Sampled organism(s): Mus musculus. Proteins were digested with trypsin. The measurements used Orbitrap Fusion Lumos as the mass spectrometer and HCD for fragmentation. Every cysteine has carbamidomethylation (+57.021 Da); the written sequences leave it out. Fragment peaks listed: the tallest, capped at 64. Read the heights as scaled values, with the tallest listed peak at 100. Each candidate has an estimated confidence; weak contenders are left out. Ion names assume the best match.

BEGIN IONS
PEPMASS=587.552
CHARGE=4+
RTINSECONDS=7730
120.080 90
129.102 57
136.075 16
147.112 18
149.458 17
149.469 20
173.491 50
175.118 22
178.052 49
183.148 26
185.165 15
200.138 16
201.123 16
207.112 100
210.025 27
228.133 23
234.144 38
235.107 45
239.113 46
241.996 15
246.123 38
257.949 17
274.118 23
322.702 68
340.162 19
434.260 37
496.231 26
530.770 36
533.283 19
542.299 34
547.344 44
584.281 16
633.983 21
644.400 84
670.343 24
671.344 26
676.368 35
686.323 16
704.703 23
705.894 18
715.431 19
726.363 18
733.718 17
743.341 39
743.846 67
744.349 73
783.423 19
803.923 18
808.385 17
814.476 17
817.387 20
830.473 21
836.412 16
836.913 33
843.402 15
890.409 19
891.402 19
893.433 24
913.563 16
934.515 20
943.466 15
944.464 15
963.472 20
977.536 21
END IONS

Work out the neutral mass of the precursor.
2346.179 Da = 4 × (m/z − 1.00728).

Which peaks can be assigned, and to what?
y1 +K at 147.11; y2 +S at 234.14; y4 +SI at 434.26; y5 +L at 547.34; y6 +P at 644.40; y6^2 at 322.70; y7 +A at 715.43; y8 +D at 830.47; y9 +F at 977.54; b2 +TH at 239.11; b3 +T at 340.16; b5 +ML at 584.28; y1-H2O at 129.10; b15-H2O^2 at 843.40; F immonium at 120.08

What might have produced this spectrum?
THTMLGTEEEKLFDAPLSISK (confidence 0.99)

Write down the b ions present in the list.
b2, b3 and b5.

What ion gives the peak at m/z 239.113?
The peak at m/z 239.113 is the ion b2, which here means the first 2 residues (TH), charge 1+.

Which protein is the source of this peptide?
WASH complex subunit 1 (Washc1, Q8VDD8), residues 199 to 219.